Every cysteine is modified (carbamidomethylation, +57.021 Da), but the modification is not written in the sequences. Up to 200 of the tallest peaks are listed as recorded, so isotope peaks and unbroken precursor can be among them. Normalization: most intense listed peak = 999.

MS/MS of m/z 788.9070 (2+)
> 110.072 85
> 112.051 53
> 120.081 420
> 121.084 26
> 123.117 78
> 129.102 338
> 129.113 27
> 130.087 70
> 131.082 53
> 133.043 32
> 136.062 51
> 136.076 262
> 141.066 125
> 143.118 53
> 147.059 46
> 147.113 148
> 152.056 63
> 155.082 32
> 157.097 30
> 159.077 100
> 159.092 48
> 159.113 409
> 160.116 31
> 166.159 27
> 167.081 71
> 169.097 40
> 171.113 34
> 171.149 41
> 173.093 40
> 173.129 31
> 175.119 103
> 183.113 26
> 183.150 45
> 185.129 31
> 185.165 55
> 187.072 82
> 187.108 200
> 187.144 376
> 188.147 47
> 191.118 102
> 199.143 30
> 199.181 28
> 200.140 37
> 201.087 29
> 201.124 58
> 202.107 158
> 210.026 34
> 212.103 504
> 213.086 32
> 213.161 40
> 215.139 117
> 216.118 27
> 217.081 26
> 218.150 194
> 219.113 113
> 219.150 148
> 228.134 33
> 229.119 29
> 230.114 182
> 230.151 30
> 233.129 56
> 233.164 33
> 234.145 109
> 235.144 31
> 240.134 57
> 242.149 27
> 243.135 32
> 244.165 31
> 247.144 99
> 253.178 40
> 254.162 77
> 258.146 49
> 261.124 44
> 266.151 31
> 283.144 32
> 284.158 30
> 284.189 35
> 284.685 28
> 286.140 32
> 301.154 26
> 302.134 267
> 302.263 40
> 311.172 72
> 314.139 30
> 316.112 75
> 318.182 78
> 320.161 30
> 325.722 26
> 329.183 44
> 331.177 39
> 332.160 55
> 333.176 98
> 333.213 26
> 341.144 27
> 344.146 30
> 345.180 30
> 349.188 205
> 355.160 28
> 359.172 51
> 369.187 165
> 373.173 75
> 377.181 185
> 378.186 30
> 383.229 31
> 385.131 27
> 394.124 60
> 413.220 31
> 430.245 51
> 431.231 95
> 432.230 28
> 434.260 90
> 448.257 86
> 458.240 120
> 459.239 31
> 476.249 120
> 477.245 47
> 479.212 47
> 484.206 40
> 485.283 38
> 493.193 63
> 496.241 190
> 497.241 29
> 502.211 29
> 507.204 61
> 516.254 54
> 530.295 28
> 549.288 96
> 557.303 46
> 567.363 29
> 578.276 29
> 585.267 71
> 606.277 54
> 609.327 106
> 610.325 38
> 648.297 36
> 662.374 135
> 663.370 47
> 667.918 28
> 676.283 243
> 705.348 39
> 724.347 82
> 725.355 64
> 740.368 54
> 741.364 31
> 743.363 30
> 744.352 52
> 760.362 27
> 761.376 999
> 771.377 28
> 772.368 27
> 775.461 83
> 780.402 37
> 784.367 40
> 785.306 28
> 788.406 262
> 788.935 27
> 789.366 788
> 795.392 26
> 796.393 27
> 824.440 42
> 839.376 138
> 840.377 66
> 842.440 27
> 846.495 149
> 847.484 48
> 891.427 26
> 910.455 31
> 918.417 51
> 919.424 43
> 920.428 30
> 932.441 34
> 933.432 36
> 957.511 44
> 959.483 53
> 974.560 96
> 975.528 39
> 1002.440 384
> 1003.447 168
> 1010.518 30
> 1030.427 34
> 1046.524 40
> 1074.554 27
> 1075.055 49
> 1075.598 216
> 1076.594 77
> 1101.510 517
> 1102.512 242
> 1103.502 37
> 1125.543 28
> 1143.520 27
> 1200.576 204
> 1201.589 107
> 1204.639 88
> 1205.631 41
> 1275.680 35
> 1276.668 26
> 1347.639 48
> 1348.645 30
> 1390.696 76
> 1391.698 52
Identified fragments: 147.113 -> y1+ +K, 234.145 -> y2+ +S, 333.213 -> y3+ +V, 434.260 -> y4+ +T, 549.288 -> y5+ +D, 662.374 -> y6+ +L, 775.461 -> y7+ +I, 846.495 -> y8+ +A, 974.560 -> y9+ +Q, 1075.598 -> y10+ +T, 1204.639 -> y11+ +E, 1275.680 -> y12+ +A, 1390.696 -> y13+ +D, 187.108 -> b2+ +SV, 302.134 -> b3+ +D, 373.173 -> b4+ +A, 502.211 -> b5+ +E, 129.102 -> y1-H2O+, 130.087 -> y1-NH3+, 169.097 -> b2-H2O+, 355.160 -> b4-H2O+, 484.206 -> b5-H2O+, 1010.518 -> b10-H2O+, 1125.543 -> b11-H2O+, 159.113 -> a2+, 780.402 -> parent-NH3++, 160.116 -> a2+ isotope, 1076.594 -> y10+ isotope, 1391.698 -> y13+ isotope
Rank 1: SVDAETQAILDTVSK
Chance of being right: 99%
Alternatives: -
Matched intensity: 18% | Backbone bonds with an ion: 13 of 14 | Species: Ectocarpus siliculosus | Precursor neutral mass: 1575.799 Da
Another precursor seems to contribute: GTAFVVYDDIYDAK/2 at m/z 788.88, with 159.077 -> b2+, 218.150 -> y2+, 230.114 -> b3+, 333.176 -> y3+, 377.181 -> b4+, 476.249 -> b5+, 496.241 -> y4+, 609.327 -> y5+, 724.347 -> y6+, 839.376 -> y7+, 1002.440 -> y8+, 1101.510 -> y9+, 1200.576 -> y10+, 1347.639 -> y11+

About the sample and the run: The material is from Ectocarpus siliculosus. Sample details: strain: Ec32; material: histones from isolated nuclei; extract: acid-extracted histones, SDS-PAGE gel band, protease digest. For digestion, trypsin was used. Instrument: Q Exactive HF-X, HCD.